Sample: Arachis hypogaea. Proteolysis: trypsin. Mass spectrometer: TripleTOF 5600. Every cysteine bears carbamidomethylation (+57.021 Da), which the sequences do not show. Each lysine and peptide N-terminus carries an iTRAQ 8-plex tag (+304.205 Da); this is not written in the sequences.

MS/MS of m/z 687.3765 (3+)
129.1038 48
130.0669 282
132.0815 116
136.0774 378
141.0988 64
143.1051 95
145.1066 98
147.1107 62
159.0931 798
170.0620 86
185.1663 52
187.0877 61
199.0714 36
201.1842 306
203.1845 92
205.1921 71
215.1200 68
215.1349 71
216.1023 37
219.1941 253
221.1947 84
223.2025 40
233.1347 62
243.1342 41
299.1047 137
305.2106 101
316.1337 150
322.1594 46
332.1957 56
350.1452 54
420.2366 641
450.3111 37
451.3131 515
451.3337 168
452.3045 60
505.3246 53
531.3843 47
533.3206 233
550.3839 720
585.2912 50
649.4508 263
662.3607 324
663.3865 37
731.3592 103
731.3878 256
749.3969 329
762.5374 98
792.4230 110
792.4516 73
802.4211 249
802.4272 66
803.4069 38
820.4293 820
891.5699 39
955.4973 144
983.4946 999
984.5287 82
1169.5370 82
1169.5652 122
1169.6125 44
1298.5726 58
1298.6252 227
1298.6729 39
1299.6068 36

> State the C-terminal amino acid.
Lysine, symbol K.

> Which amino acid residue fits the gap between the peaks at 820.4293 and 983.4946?
The gap amounts to 163.0653; the matching residue is tyrosine (Y) at residue mass 163.0633.

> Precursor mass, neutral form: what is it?
Neutral mass = 3 × (m/z − 1.00728) = 2059.108 Da.

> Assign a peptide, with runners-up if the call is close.
DIESAYWELVVK
Estimated probability: 0.99

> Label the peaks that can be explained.
imm(Y) (136.08), imm(W) (159.09), int. IE (243.13), intact tag (305.21), int. YW (350.15), b1 (420.24), y1 (451.31), a2 (505.32), b2 (533.32), y2 (550.38), y3 (649.45), b3 (662.36), b4-H2O (731.39), b4 (749.40), y4 (762.54), b5-H2O (802.43), b5 (820.43), y5 (891.57), a6 (955.50), b6 (983.49), b7 (1169.57), b8 (1298.63)

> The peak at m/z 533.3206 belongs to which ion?
The peak at m/z 533.3206 is assigned to b2, which represents the first 2 residues (DI), charge 1+.

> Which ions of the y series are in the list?
y1, y2, y3, y4 and y5.

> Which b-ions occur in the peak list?
b1, b2, b3, b4, b5, b6, b7 and b8.

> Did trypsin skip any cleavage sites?
None.